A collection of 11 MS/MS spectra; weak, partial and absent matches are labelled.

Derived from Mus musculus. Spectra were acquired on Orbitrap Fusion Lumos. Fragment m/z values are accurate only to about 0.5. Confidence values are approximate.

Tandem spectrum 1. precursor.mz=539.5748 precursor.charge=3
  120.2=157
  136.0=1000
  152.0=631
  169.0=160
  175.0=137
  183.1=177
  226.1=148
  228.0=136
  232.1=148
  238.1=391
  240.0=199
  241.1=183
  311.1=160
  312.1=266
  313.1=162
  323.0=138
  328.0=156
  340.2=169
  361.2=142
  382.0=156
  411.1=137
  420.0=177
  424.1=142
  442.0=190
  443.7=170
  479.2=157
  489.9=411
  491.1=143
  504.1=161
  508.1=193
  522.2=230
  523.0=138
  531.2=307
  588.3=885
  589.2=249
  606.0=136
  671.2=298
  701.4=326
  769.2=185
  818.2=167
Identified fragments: 136.0 = imm(Y), 175.0 = y1, 232.1 = y2, 361.2 = y3, 420.0 = b3, 508.1 = b5-H3PO4, 531.2 = y5, 588.3 = y6, 589.2 = y6 isotope, 671.2 = b6-H3PO4, 701.4 = y7, 769.2 = b6
ID: S[Phospho]HDSVYFLGGLEGR
Posterior probability: 60%
Next best: SHDS[Phospho]VYFLGGLEGR [40%]
The fragments leave the site open.
From protein: Pleckstrin homology-like domain family B member 2 (Phldb2, Q8K1N2) | Precursor neutral mass: 1615.703 Da

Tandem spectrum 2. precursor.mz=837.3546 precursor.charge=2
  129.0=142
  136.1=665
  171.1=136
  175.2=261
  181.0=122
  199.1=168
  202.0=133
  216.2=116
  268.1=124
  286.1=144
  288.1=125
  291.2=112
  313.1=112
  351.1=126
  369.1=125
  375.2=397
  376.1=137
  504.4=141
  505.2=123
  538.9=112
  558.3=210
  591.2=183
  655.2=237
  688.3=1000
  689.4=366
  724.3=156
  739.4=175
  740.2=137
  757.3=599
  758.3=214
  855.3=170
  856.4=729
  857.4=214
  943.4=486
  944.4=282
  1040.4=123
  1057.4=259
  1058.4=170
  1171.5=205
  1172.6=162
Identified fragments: 175.2 = y1, 199.1 = b2-H2O, 286.1 = b3-H2O, 288.1 = y2, 375.2 = y3, 376.1 = y3 isotope, 504.4 = y4, 591.2 = y5, 688.3 = y6, 689.4 = y6 isotope, 757.3 = y7-H3PO4, 758.3 = y7-H3PO4 isotope, 855.3 = y7, 856.4 = y8-H3PO4, 857.4 = y8-H3PO4 isotope, 943.4 = y9-H3PO4, 944.4 = y9-H3PO4 isotope, 1057.4 = y10-H3PO4, 1058.4 = y10-H3PO4 isotope, 1171.5 = y11-H3PO4, 1172.6 = y11-H3PO4 isotope
ID: ESSTNNSVS[Phospho]PSESLR
Posterior probability: 99%
Explained intensity: 67% | From protein: Transducin-like enhancer protein 3 (Tle3, Q08122) | Precursor neutral mass: 1672.695 Da

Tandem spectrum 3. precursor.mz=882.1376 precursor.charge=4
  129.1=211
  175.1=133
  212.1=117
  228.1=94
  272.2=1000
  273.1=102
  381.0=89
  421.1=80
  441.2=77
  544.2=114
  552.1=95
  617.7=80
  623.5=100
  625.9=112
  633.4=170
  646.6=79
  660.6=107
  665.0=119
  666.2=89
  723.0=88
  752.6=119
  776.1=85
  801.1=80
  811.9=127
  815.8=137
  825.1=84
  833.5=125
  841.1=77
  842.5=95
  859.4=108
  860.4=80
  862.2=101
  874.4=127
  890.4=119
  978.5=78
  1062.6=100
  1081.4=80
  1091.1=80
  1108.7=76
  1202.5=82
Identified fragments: no assignments
ID: not identified
Precursor neutral mass: 3524.521 Da

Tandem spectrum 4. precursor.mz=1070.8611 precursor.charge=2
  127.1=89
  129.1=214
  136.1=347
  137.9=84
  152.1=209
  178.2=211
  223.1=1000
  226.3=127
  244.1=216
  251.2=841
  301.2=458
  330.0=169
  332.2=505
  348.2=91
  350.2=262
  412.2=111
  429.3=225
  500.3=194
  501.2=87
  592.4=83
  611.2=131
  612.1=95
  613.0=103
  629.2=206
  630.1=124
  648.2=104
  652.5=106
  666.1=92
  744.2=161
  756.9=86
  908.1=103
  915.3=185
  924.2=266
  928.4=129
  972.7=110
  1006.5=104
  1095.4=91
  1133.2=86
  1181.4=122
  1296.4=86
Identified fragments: 129.1 = y1-H2O, 223.1 = a2, 244.1 = y2, 251.2 = b2, 301.2 = y3, 332.2 = b3-H2O, 350.2 = b3, 412.2 = y4-NH3, 429.3 = y4, 500.3 = y5, 501.2 = y5 isotope, 611.2 = y6-H2O, 629.2 = y6, 648.2 = b6-H2O, 744.2 = y7, 756.9 = b12 2+, 928.4 = y9-H3PO4
ID: HIVSNDS[Phospho]S[Phospho]DS[Phospho]DDEAQGPK
Posterior probability: 70%
Next best: HIVS[Phospho]NDS[Phospho]SDS[Phospho]DDEAQGPK [15%]; HIVS[Phospho]NDSS[Phospho]DS[Phospho]DDEAQGPK [10%]; HIVS[Phospho]NDS[Phospho]S[Phospho]DSDDEAQGPK [5%]
The fragments leave the site open.
From protein: Cytosolic phospholipase A2 (Pla2g4a, P47713) | Precursor neutral mass: 2139.708 Da

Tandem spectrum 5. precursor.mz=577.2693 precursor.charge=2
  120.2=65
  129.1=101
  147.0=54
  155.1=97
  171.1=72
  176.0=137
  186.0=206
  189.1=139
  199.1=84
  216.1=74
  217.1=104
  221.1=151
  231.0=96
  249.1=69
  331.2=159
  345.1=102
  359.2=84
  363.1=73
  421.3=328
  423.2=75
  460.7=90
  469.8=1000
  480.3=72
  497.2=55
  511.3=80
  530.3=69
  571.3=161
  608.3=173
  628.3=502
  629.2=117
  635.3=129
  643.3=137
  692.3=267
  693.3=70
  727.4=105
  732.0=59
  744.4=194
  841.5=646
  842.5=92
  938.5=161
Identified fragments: no assignments
ID: no reliable match
Precursor neutral mass: 1152.524 Da

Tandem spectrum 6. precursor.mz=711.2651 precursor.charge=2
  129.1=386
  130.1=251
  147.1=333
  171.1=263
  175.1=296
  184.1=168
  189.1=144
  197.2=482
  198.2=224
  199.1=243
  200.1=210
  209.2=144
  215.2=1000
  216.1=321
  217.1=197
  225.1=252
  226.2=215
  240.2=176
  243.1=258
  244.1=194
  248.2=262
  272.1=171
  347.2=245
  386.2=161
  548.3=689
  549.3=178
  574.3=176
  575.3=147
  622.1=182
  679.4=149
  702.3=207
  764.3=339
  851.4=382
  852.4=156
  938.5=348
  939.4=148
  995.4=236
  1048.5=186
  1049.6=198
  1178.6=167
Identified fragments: 175.1 = y1, 272.1 = b3-H3PO4, 386.2 = b5-H3PO4, 548.3 = y4, 549.3 = y4 isotope, 702.3 = p-H2O 2+, 764.3 = y6, 851.4 = y7, 852.4 = y7 isotope, 938.5 = y8, 939.4 = y8 isotope, 995.4 = y9
ID: S[Phospho]DSGGSSSEPFER
Posterior probability: 55%
Next best: SDS[Phospho]GGSSSEPFER [40%]
The fragments leave the site open.
From protein: Protein PRRC2A (Prrc2a, Q7TSC1) | Precursor neutral mass: 1420.516 Da

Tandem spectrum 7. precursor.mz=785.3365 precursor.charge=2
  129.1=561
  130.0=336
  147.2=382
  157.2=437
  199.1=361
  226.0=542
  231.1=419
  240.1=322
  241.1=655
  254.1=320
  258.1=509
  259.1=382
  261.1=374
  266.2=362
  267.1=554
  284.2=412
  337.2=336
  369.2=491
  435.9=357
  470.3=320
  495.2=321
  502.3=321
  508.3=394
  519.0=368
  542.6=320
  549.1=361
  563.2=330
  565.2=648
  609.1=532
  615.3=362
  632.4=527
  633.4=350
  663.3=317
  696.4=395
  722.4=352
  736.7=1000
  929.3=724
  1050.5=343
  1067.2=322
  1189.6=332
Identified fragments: 129.1 = y1-H2O, 147.2 = y1, 231.1 = a2, 241.1 = b2-H2O, 261.1 = y2, 369.2 = b3-H2O, 519.0 = y4, 632.4 = y5, 736.7 = p-H3PO4 2+, 929.3 = y8
ID: EEQSS[Phospho]PSLLEENK
Posterior probability: 70%
Next best: EEQS[Phospho]SPSLLEENK [15%]; EEQSSPS[Phospho]LLEENK [10%]
The fragments leave the site open.
From protein: AT-rich interactive domain-containing protein 4B (Arid4b, A2CG63) | Precursor neutral mass: 1568.658 Da

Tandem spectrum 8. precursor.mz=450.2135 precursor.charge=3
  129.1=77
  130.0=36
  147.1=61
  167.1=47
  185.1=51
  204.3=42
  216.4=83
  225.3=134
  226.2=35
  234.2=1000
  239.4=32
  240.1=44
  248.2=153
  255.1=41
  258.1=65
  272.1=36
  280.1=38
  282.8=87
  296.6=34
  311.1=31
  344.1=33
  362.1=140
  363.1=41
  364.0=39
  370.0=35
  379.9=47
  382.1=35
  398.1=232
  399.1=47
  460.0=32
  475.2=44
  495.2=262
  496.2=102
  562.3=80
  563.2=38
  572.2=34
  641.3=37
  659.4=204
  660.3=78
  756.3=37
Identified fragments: 129.1 = y1-H2O, 147.1 = y1, 248.2 = b5-H3PO4 2+, 255.1 = b2-NH3, 258.1 = y2-NH3, 272.1 = b2, 296.6 = b6-H3PO4 2+, 311.1 = b3-H2O, 362.1 = y3, 363.1 = y3 isotope, 398.1 = b4-H3PO4, 399.1 = b4-H3PO4 isotope, 475.2 = y4, 495.2 = b5-H3PO4, 562.3 = y5, 563.2 = y5 isotope, 641.3 = y6-H2O, 659.4 = y6, 660.3 = y6 isotope, 756.3 = y7
ID: DRGS[Phospho]PPPSLSQK
Posterior probability: 90%
Explained intensity: 47% | Precursor neutral mass: 1347.619 Da

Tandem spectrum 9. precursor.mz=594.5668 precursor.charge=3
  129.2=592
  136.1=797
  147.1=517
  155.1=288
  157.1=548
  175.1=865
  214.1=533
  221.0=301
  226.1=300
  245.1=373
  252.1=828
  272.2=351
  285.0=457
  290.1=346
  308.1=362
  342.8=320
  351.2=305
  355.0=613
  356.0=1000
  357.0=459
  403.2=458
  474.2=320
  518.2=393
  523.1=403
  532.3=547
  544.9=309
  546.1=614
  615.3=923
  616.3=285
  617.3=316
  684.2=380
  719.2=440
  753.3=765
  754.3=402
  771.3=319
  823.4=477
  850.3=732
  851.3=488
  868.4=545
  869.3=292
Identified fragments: 147.1 = a2, 157.1 = y1-H2O, 175.1 = y1 or b2, 290.1 = y2 or b3, 403.2 = y3, 518.2 = y4, 532.3 = y9 2+, 615.3 = y5, 616.3 = y5 isotope, 719.2 = b7, 771.3 = y7-H3PO4, 869.3 = y7
ID: SSDEENGPPSS[Phospho]PDLDR
Posterior probability: 90%
Next best: SSDEENGPPS[Phospho]SPDLDR [5%]
The fragments leave the site open.
Explained intensity: 30% | From protein: Proline-rich AKT1 substrate 1 (Akt1s1, Q9D1F4) | Precursor neutral mass: 1780.679 Da

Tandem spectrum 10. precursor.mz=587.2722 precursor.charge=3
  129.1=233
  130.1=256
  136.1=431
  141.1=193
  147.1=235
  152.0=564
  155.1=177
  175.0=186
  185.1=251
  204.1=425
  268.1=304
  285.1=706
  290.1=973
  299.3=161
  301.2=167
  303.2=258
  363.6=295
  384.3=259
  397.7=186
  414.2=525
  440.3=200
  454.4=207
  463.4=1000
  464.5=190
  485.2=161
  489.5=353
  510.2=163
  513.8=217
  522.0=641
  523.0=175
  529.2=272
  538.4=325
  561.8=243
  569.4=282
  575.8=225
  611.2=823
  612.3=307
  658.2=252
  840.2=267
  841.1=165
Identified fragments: 129.1 = a1 or y1-H2O, 130.1 = y1-NH3, 147.1 = y1, 204.1 = y2, 285.1 = b2, 414.2 = y4 or b3, 485.2 = y5, 529.2 = b4, 658.2 = b5
ID: RKEDELS[Phospho]IGS[Phospho]APLGK
Posterior probability: 99%
Explained intensity: 23% | From protein: Intermembrane lipid transfer protein VPS13B (Vps13b, Q80TY5) | Precursor neutral mass: 1758.795 Da

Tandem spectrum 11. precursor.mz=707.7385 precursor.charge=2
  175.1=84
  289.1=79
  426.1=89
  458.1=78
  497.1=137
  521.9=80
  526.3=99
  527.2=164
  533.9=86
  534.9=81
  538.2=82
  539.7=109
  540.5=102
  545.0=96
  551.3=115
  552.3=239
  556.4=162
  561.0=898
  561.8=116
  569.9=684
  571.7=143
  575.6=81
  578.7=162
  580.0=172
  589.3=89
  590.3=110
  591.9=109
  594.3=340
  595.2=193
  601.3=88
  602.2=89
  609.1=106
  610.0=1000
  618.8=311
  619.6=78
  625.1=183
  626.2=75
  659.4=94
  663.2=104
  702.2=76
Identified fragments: no assignments
ID: not identified
Precursor neutral mass: 1413.462 Da